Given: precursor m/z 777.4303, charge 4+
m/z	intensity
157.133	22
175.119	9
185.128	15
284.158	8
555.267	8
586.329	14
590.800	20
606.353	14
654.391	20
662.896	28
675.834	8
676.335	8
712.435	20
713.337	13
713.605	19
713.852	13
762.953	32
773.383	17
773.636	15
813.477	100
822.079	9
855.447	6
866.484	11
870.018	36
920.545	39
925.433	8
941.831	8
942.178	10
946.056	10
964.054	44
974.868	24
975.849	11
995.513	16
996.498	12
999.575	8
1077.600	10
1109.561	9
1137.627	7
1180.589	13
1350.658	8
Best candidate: ALVDRVPDENASTITTVLMVVGAGRGPLVR (very strong)
Modified residues: none; Molecular formula: C134H232N40O42S; Theoretical neutral mass: 3105.6969 Da; Precursor error: -1.5 ppm; Precursor neutral mass: 3105.692 Da
Ion assignments: 175.12: y1, 606.35: y12(2+), 662.90: y13(2+), 712.44: y14(2+), 762.95: y15(2+), 813.48: y16(2+), 870.02: y17(2+), 920.55: y18(2+), 964.05: y19(2+), 999.58: y20(2+), 941.83: y27(3+), 974.87: y28(3+), 185.13: b2, 654.39: b6, 995.51: b9, 1109.56: b10, 1180.59: b11, 590.80: b11(2+), 1350.66: b13-H2O, 675.83: b13-H2O(2+), 157.13: a2, 676.34: b13-H2O(2+) 13C

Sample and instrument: Source species: Nicotiana benthamiana. Digest: trypsin. Recorded with HCD fragmentation (instrument: Q Exactive).